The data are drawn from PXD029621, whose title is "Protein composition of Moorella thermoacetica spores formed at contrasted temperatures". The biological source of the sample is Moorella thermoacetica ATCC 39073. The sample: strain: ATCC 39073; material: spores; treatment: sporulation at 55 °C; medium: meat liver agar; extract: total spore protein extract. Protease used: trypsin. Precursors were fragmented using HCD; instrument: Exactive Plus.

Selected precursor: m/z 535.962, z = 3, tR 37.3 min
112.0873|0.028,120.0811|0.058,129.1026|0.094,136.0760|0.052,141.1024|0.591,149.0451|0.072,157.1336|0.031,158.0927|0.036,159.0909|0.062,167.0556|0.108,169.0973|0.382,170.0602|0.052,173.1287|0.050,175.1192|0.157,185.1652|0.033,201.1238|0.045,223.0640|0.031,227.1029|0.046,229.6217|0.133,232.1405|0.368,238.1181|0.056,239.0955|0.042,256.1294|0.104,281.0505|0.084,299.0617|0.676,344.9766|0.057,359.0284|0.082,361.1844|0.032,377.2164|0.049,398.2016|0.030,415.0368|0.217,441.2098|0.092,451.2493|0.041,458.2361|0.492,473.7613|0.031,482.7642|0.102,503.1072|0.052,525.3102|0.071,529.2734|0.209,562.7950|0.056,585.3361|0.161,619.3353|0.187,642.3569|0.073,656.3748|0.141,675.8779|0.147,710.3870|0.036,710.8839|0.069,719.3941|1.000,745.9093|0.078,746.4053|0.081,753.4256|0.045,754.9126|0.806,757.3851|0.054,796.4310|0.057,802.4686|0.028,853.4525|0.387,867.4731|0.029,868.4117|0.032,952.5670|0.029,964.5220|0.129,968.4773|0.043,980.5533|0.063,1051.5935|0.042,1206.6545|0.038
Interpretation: PASIIRDPNLAPEGR, almost certain, 99%
Theoretical neutral mass: 1604.8635 Da | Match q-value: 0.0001 | Precursor neutral mass: 1604.864 Da
Annotation:
112.0873|0.028 "imm(R-NH3)",120.0811|0.058 "unassigned",129.1026|0.094 "unassigned",136.0760|0.052 "unassigned",141.1024|0.591 "a2",149.0451|0.072 "unassigned",157.1336|0.031 "unassigned",158.0927|0.036 "y1-NH3",159.0909|0.062 "unassigned",167.0556|0.108 "unassigned",169.0973|0.382 "b2",170.0602|0.052 "unassigned",173.1287|0.050 "SI-CO internal",175.1192|0.157 "y1",185.1652|0.033 "unassigned",201.1238|0.045 "SI internal",223.0640|0.031 "unassigned",227.1029|0.046 "PE internal",229.6217|0.133 "y4(2+)",232.1405|0.368 "y2",238.1181|0.056 "b3-H2O",239.0955|0.042 "unassigned",256.1294|0.104 "b3",281.0505|0.084 "unassigned",299.0617|0.676 "unassigned",344.9766|0.057 "unassigned",359.0284|0.082 "unassigned",361.1844|0.032 "y3",377.2164|0.049 "b7(2+)",398.2016|0.030 "unassigned",415.0368|0.217 "unassigned",441.2098|0.092 "y4-NH3",451.2493|0.041 "unassigned",458.2361|0.492 "y4",473.7613|0.031 "b9-H2O(2+)",482.7642|0.102 "b9(2+)",503.1072|0.052 "unassigned",525.3102|0.071 "unassigned",529.2734|0.209 "y5",562.7950|0.056 "y10(2+)",585.3361|0.161 "unassigned",619.3353|0.187 "y11(2+)",642.3569|0.073 "y6",656.3748|0.141 "unassigned",675.8779|0.147 "y12(2+)",710.3870|0.036 "y13-H2O(2+)",710.8839|0.069 "y13-NH3(2+)",719.3941|1.000 "y13(2+)",745.9093|0.078 "y14-H2O(2+)",746.4053|0.081 "y14-NH3(2+)",753.4256|0.045 "b7",754.9126|0.806 "y14(2+)",757.3851|0.054 "unassigned",796.4310|0.057 "unassigned",802.4686|0.028 "unassigned",853.4525|0.387 "y8",867.4731|0.029 "unassigned",868.4117|0.032 "unassigned",952.5670|0.029 "unassigned",964.5220|0.129 "b9",968.4773|0.043 "y9",980.5533|0.063 "unassigned",1051.5935|0.042 "unassigned",1206.6545|0.038 "unassigned"